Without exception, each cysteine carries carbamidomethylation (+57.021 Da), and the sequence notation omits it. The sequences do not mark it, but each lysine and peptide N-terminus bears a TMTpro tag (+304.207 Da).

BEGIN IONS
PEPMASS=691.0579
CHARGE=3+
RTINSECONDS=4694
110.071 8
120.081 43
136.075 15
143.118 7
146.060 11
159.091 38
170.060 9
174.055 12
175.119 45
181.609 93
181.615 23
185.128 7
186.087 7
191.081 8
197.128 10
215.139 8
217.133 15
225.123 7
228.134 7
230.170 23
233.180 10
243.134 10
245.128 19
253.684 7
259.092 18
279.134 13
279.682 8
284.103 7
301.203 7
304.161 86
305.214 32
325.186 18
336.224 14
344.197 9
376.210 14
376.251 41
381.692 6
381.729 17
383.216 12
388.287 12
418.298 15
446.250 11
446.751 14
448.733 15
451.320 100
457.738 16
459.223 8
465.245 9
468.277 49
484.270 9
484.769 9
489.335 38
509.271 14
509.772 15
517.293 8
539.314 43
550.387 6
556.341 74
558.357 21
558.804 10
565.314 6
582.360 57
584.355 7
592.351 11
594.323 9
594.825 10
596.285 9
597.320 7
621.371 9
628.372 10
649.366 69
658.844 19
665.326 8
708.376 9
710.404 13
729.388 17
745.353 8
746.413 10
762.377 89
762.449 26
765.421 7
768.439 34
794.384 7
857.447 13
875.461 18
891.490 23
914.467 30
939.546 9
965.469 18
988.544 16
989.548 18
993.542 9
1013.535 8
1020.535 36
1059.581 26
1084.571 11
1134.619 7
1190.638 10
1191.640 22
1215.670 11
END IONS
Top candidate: AICIEEIGIWMK [0.99]
Modified residues: only the fixed ones
Elemental formula: C82[13C]14H157N17[15N]4O24S2
Precursor mass error: +0.8 ppm
Cleavages seen: 10 of 11
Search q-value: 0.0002
Source protein: Cohesin subunit SA-2 (STAG2, Q8N3U4)
Taxon: Homo sapiens
Observed mass: 2070.152 Da
Order not shown by the fragments: I7-G8
Ion assignments:
159.091  imm(W)
305.214  whole tag
376.210  y3-NH3++
376.251  b1+
451.320  y1+
489.335  b2+
582.360  y2+
621.371  a3+
649.366  b3+
762.449  b4+
768.439  y3+
891.490  b5+
1020.535  b6+
1190.638  b8+

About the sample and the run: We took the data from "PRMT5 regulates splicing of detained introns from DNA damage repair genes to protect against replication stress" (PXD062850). The sample is from Homo sapiens. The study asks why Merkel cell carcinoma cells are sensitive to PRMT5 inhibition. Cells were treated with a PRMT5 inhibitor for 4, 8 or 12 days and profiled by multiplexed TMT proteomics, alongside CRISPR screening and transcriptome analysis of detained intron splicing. The protease used was trypsin. Acquisition details: instrument Orbitrap Eclipse, fragmentation HCD.